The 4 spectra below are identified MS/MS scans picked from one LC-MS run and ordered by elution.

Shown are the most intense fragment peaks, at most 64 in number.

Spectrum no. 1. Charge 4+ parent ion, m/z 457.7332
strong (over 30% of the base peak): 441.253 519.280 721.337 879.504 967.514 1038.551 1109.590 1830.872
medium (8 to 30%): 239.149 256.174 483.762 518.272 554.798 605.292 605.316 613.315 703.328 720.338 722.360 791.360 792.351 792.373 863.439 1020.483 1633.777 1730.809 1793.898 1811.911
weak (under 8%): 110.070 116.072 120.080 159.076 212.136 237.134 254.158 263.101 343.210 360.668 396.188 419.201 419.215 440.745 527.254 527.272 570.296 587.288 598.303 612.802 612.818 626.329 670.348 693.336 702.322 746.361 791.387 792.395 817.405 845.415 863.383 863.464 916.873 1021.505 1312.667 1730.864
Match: VRFDSDAASPRGEPRAP
How sure: very strong
Matched intensity: 30%
Peaks accounted for: 116.072 y(1); 120.080 b(2)-17(2+); 239.149 b(2)-17; 256.174 b(2); 343.210 y(3); 360.668 b(6)(2+); 396.188 b(7)(2+); 419.201 internal RFD; 483.762 y(9)(2+); 518.272 b(4); 519.280 y(10)(2+); 554.798 y(11)(2+); 587.288 b(5)-18; 605.316 b(5); 626.329 y(6); 702.322 b(6)-18; 703.328 b(6)-17; 720.338 b(6); 791.360 b(7); 879.504 y(8)

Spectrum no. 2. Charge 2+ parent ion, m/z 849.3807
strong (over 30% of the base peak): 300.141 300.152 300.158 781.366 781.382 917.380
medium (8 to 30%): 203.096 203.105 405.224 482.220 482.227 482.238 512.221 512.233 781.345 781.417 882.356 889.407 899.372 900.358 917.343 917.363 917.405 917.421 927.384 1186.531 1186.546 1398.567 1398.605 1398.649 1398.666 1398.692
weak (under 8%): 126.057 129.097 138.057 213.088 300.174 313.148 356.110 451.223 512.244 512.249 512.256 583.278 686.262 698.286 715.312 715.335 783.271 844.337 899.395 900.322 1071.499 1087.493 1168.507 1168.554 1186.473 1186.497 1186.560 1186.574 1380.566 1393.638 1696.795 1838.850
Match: DSKEDENVPTAPDPPS
How sure: strong
Matched intensity: 33%
Peaks accounted for: 203.105 y(2); 300.158 y(3); 313.148 b(3)-18; 482.227 internal PTAPD; 512.233 y(5); 583.278 y(6); 686.262 b(6)-18; 781.366 y(8); 899.372 b(8)-18; 900.358 b(8)-17; 917.380 b(8); 1168.507 b(11)-18; 1186.531 b(11); 1380.566 b(13)-18; 1398.605 b(13)

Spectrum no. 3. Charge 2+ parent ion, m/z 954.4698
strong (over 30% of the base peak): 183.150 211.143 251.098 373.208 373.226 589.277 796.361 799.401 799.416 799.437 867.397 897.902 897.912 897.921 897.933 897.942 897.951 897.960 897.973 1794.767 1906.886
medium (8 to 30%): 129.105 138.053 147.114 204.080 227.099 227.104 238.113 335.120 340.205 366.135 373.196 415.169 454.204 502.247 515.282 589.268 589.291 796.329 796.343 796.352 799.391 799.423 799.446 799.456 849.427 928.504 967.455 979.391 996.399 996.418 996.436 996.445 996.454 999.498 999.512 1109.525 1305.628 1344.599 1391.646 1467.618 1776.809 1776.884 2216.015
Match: IPPAGQTEDAEPISEPEK
How sure: very strong
Matched intensity: 25%
Peaks accounted for: 129.105 y(1)-18; 147.114 y(1); 183.150 a(2); 211.143 b(2); 373.208 y(3); 502.247 y(4); 589.277 y(5); 799.423 y(7); 849.427 y(16)(2+); 897.921 y(17)(2+); 999.498 y(9); 1109.525 b(11); 1344.599 y(12); 1776.809 y(17)-18

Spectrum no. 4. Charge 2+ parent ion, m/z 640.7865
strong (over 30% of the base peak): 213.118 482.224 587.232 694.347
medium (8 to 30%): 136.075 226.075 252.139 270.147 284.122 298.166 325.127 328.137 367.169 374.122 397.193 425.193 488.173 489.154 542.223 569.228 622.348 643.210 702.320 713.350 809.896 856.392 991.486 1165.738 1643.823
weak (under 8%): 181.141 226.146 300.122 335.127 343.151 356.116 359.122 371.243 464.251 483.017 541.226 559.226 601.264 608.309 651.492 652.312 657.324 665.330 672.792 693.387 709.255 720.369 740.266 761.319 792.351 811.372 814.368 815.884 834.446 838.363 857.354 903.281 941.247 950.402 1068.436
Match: EDENVPTAPDPP
How sure: strong
Matched intensity: 55%
Peaks accounted for: 213.118 y(2); 252.139 internal PTA-18; 270.147 internal PTA; 284.122 internal APD; 356.116 b(3)-18; 359.122 internal DEN; 374.122 b(3); 425.193 y(4); 482.224 internal PTAPD; 488.173 b(4); 569.228 b(5)-18; 587.232 b(5); 694.347 y(7); 838.363 b(8)-18; 856.392 b(8); 1068.436 b(10)

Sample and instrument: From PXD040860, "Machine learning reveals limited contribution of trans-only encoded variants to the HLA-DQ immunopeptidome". Derived from Homo sapiens. The sample: run type: fraction series; strain: IHW09031; material: HLA-homozygous B lymphoblastoid cells; medium: RPMI with 15% fetal bovine serum and sodium pyruvate; extract: HLA-DQ-bound peptides (SPVL3 antibody affinity eluate); fraction: RP-HPLC fraction 17. Protease: none. Spectra from TripleTOF 5600.